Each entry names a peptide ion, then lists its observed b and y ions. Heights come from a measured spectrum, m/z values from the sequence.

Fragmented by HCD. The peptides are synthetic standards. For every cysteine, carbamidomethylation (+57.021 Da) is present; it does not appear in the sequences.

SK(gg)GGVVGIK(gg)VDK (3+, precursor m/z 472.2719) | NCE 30
147.113 16 y1+
262.140 23 y2+
272.148 3 b5++
302.177 5 y4++
321.682 2 b6++
330.177 8 b2+
350.193 1 b7++
358.719 20 y5++
361.208 33 y3+
387.229 11 y6++
436.764 13 y7++
444.220 9 b4+
543.289 96 b5+
577.338 4 b10++
603.346 80 y4+
642.357 15 b6+
699.378 33 b7+
716.430 26 y5+
773.452 100 y6+
812.462 7 b8+
872.520 13 y7+
971.588 2 y8+
1085.631 1 y10+

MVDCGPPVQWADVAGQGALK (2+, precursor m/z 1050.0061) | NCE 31
147.113 11 y1+
231.116 15 b2+
260.197 12 y2+
331.234 4 y3+
346.143 17 b3+
388.255 24 y4+
506.174 4 b4+
516.314 6 y5+
563.195 7 b5+
573.336 37 y6+
644.373 43 y7+
660.248 4 b6+
743.441 23 y8+
757.301 5 b7+
768.912 100 y15++
797.423 5 y16++
856.369 12 b8+
858.468 27 y9+
877.438 3 y17++
929.505 39 y10+
984.428 9 b9+
1115.584 46 y11+
1170.507 2 b10+
1243.643 24 y12+
1342.711 4 y13+
1439.764 20 y14+
1536.817 16 y15+
1593.838 8 y16+

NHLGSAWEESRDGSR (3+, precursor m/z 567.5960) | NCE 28
175.119 2 y1+
252.109 37 b2+
319.172 8 y3+
339.170 6 y6++
365.193 13 b3+
403.691 2 y7++
556.244 30 b10++
561.252 4 y9++
596.771 5 y10++
640.287 7 y11++
668.797 100 y12++
725.339 93 y13++

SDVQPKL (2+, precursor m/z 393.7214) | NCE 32
132.102 4 y1+
203.066 31 b2+
260.197 30 y2+
302.135 8 b3+
357.250 100 y3+
485.308 6 y4+
584.377 11 y5+
699.404 8 y6+

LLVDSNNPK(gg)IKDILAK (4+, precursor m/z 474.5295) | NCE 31
147.113 15 y1+
218.150 18 y2+
227.175 30 b2+
326.244 2 b3+
331.234 11 y3+
344.224 2 y6++
380.576 6 y9+++
400.766 2 y7++
441.271 7 b4+
444.318 10 y4+
521.835 7 y8++
556.981 2 y14+++
559.345 7 y5+
570.361 100 y9++
627.382 19 y10++
642.346 4 b6+
684.404 5 y11++
687.440 10 y6+
727.920 24 y12++
785.433 49 y13++
800.524 7 y7+
834.968 6 y14++
1139.715 3 y9+